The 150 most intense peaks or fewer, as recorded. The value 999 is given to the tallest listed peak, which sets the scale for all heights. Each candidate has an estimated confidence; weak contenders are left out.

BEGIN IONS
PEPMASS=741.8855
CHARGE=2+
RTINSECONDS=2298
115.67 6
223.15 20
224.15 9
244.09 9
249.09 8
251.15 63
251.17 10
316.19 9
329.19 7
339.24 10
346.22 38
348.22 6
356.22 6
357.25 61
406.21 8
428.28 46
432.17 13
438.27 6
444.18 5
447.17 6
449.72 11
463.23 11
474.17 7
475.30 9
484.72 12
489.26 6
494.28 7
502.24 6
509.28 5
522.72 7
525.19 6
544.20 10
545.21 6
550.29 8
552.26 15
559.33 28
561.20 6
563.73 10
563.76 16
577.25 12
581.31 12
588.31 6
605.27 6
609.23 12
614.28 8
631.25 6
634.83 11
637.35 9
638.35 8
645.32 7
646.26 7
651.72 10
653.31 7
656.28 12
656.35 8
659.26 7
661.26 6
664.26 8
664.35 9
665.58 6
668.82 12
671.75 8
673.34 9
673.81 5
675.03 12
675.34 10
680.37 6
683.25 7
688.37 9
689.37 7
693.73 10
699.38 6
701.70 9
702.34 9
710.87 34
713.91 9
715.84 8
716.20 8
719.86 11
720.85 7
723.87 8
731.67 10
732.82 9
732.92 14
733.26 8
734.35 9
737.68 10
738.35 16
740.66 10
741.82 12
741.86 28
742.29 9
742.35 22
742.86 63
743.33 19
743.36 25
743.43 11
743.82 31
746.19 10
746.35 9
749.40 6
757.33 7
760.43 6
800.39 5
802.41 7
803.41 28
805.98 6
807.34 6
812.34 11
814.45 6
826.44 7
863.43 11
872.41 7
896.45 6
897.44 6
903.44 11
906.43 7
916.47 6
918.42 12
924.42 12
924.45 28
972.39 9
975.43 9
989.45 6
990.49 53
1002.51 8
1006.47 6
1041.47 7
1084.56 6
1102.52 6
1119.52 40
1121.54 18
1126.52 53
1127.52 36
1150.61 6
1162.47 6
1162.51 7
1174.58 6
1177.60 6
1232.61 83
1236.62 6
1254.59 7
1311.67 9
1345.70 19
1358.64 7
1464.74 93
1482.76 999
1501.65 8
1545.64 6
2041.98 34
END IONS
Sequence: HLIESTNEMAPLK, confident, 99%
Formula: C64H107N17O21S
Calculated monoisotopic mass: 1481.7548 Da
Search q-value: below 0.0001
Peak labels: 357.25: y3+, 428.28: y4+, 559.33: y5+, 688.37: y6+, 802.41: y7+, 903.44: y8+, 990.49: y9+, 1119.52: y10+, 1232.61: y11+, 1345.70: y12+, 251.15: b2+, 924.45: b8+, 1126.52: b10+, 563.76: b10++, 668.82: b12++, 339.24: y3-H2O+, 1102.52: y10-NH3+, 664.35: y12-H2O++, 346.22: b3-H2O+, 906.43: b8-H2O+, 223.15: a2+, 1482.76: p+, 356.22: int LIE, 432.17: int ESTN, 689.37: y6+ iso1, 1127.52: b10+ iso1

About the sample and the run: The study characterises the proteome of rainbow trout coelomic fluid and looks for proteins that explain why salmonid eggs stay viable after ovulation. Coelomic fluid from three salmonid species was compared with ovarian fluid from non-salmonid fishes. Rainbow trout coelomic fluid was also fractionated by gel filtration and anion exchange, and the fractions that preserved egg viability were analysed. Enzyme: trypsin. The mass spectrometer was timsTOF Pro.